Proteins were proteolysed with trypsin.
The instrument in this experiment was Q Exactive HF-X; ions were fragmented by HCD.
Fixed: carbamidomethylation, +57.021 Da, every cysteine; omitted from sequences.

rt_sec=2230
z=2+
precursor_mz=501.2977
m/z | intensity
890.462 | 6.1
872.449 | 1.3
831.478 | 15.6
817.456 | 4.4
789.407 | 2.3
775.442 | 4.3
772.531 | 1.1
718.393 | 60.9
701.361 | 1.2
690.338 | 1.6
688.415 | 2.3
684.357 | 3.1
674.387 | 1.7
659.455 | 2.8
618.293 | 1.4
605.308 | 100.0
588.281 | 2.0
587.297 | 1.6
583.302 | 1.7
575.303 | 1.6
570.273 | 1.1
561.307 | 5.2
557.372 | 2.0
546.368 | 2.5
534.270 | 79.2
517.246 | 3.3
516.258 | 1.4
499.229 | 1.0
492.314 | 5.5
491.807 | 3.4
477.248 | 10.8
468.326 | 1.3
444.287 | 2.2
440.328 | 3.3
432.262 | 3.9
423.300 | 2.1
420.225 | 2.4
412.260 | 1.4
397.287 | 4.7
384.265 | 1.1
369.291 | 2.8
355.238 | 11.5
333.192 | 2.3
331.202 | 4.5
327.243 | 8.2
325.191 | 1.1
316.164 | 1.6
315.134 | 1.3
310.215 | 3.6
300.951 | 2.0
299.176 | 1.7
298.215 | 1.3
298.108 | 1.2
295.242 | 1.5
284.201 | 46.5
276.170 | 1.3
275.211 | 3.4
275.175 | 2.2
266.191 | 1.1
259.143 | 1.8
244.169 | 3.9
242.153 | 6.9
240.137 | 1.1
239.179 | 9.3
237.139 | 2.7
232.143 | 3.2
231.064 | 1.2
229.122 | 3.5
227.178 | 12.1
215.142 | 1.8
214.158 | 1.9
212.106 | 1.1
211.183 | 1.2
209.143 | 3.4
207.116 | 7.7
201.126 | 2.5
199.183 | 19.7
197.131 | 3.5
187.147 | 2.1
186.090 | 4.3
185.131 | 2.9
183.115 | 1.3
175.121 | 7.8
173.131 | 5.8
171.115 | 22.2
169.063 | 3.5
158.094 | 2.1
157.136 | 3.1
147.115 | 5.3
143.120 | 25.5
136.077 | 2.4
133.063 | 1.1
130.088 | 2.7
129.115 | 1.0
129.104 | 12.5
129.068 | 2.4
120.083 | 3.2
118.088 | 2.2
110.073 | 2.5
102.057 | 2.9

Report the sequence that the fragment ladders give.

The precursor's neutral mass is 1000.581 Da, given m/z 501.2977 and charge 2+.

We read the y series from the C-terminus, starting from water plus a proton (19.018):
y1 175.121: +156.103 = R
y2 276.170: +101.049 = T
y3 333.192: +57.022 = G
y4 420.225: +87.033 = S
y5 477.248: +57.023 = G
y6 534.270: +57.022 = G
y7 605.308: +71.038 = A
y8 718.393: +113.085 = L/I
y9 831.478: +113.085 = L/I
Mass difference, last y ion to MH+: 170.11 = a gap (could be A + V, or G + L/I, in either order)

b series | from N-terminus | start H+ (1.007):
b2 171.115: +170.108 = a gap (could be A + V, or G + L/I, in either order)
b3 284.201: +113.086 = L/I
b4 397.287: +113.086 = L/I
b5 468.326: +71.039 = A

Together the steps give [gap 170.108]LLAGGSGTR, with each open stretch written as its mass. I and L are not distinguished.

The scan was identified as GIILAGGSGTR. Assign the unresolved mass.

- GI: calculated 170.106, observed 170.108
The whole peptide comes to 1000.567 Da, against 1000.581 measured.

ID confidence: 99%
Identified fragments: y1 175.121; y2 276.170; y3 333.192; y4 420.225; y5 477.248; y6 534.270; y7 605.308; y8 718.393; y9 831.478; b2 171.115; b3 284.201; b4 397.287; b5 468.326; y1-NH3 158.094; y2-NH3 259.143; y3-NH3 316.164; y6-H2O 516.258; y6-NH3 517.246; y7-H2O 587.297; y7-NH3 588.281; y8-NH3 701.361; b3-H2O 266.191; a2 143.120; a4 369.291; a5 440.328; internal-AG 129.068; internal-LA-CO 157.136; internal-LA 185.131; internal-AGG 186.090; internal-II-CO 199.183; internal-II 227.178; internal-LAG 242.153; internal-ILA 298.215; internal-LAGG 299.176; internal-ILAG 355.238; immonium R 129.115
Likely interfering peptide: IDTLEGVTR, 2+, precursor 502.28. Ions: b2 229.122; y4 432.262; y5 561.307; y6 674.387; y7 775.442